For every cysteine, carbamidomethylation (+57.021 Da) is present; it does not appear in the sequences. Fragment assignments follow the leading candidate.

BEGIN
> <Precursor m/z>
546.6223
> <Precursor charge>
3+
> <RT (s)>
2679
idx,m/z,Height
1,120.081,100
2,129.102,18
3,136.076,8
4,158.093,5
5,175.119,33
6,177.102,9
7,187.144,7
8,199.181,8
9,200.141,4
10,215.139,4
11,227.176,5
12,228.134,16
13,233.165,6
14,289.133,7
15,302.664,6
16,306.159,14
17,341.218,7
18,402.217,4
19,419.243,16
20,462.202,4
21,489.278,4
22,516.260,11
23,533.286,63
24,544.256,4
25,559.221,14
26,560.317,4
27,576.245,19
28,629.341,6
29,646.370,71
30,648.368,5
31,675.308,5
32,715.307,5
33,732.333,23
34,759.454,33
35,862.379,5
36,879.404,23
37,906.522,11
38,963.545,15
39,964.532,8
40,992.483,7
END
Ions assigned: 175.119 is y1 +R, 306.159 is y2 +M, 419.243 is y3 +L, 533.286 is y4 +N, 646.370 is y5 +L, 759.454 is y6 +L, 906.522 is y7 +F, 963.545 is y8 +G, 462.202 is b4, 576.245 is b5 +N, 675.308 is b6 +V, 732.333 is b7 +G, 879.404 is b8 +F, 992.483 is b9 +L, 158.093 is y1-NH3, 289.133 is y2-NH3, 402.217 is y3-NH3, 516.260 is y4-NH3, 629.341 is y5-NH3, 559.221 is b5-NH3, 715.307 is b7-NH3, 862.379 is b8-NH3, 199.181 is int(LL-CO), 200.141 is int(LN-CO), 227.176 is int(LL), 228.134 is int(LN), 341.218 is int(LLN), 120.081 is F immonium
First choice: KMSDNVGFLLNLMR
Match confidence: 0.99
Formula: C71H120N20O20S2
Error: +1.3 ppm
Intensity explained: 87%
Backbone bonds with an ion: 10 of 13
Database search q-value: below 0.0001
Organism: Echinococcus multilocularis
Measured neutral mass: 1636.845 Da
Order taken from the database: K1-D4

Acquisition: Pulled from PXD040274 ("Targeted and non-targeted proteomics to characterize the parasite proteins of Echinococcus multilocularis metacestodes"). The sample analysed here came from Echinococcus multilocularis. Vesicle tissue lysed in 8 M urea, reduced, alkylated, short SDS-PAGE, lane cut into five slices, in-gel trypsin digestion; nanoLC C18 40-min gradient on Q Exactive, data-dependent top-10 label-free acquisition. Sample details: material: metacestode vesicle tissue; method: nanoLC C18, Q Exactive, data-dependent label-free. The digest was prepared with trypsin. These are HCD spectra.